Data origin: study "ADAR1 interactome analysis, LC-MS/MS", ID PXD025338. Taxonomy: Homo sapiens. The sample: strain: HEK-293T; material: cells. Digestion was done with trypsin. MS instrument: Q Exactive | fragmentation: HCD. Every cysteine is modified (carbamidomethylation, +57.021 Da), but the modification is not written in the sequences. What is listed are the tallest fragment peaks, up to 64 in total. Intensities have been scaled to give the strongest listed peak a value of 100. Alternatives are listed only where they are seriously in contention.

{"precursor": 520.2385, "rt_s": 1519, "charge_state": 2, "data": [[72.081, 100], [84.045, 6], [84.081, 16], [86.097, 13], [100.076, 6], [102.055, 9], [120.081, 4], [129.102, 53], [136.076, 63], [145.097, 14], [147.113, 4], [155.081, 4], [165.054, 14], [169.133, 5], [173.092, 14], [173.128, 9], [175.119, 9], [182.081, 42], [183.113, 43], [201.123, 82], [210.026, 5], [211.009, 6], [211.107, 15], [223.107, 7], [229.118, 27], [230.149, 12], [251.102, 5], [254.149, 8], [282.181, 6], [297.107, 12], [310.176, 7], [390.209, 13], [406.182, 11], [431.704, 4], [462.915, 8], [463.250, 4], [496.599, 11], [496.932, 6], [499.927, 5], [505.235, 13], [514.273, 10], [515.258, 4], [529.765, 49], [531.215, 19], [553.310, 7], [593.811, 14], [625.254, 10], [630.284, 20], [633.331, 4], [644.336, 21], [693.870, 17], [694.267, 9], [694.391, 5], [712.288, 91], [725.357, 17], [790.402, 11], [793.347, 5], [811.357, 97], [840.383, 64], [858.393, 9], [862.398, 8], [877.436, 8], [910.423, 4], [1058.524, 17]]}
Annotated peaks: y1 +Y 182.081; y2 +D 297.107; y5 +RGD 625.254; y6 +S 712.288; y7 +V 811.357; y7++ 406.182; y8 +V 910.423; b2 +EV 229.118; b8 858.393; y7-H2O 793.347; b2-H2O 211.107; b3-H2O 310.176; b5-H2O 553.310; b7-H2O 725.357; b8-H2O 840.383; a1 102.055; a2 201.123; immonium V 72.081; immonium E-H2O 84.045; immonium Y 136.076
Interpretation: EVVSRGDDY (99%)
Mods: none
Elemental formula: C43H66N12O18
Matched intensity: 56%
Cleavages seen: 6 of 8
Precursor neutral mass: 1038.462 Da